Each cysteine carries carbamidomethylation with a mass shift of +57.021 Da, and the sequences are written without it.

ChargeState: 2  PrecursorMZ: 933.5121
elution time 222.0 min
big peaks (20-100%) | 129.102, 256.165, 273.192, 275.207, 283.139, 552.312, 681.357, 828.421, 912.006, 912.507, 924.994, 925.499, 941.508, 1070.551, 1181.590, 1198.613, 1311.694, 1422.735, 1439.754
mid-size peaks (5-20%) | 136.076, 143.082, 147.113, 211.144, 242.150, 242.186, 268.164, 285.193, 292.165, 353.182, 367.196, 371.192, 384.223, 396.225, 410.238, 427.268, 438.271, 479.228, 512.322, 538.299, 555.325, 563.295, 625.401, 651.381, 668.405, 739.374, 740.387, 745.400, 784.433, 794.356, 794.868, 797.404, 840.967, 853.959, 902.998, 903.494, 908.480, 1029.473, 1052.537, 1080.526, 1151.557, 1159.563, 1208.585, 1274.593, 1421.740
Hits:
1. [Carbamyl]-AALKQLQEIFENYKK: very high
Molecular formula: C85H136N22O25
Intensity explained: 58%
Source protein: Nucleoprotein TPR (TPR, P12270)
Protein's organism: Homo sapiens
Measured neutral mass: 1865.010 Da
Order not shown by the fragments: A1-A2
Peaks accounted for: 129.102 y(1)-18, 136.076 imm. Y, 147.113 y(1), 242.150 QL internal, 242.186 LK internal, 275.207 y(2), 292.165 YK internal, 353.182 LQE-18 internal, 371.192 LQE internal, 410.238 b(4)-17, 427.268 b(4), 438.271 y(3), 538.299 b(5)-17, 552.312 y(4), 555.325 b(5), 651.381 b(6)-17, 668.405 b(6), 681.357 y(5), 784.433 y(12)(2+), 828.421 y(6), 840.967 y(13)(2+), 908.480 b(8)-17, 924.994 prec-17(2+), 925.499 b(8), 941.508 y(7), 1052.537 y(8)-18, 1070.551 y(8), 1181.590 y(9)-17, 1198.613 y(9), 1311.694 y(10), 1421.740 y(11)-18, 1422.735 y(11)-17, 1439.754 y(11)

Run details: The sample was prepared from Homo sapiens. Conditions of this sample: strain: LoVo. Proteins were cut into peptides with trypsin. Fragmentation | HCD.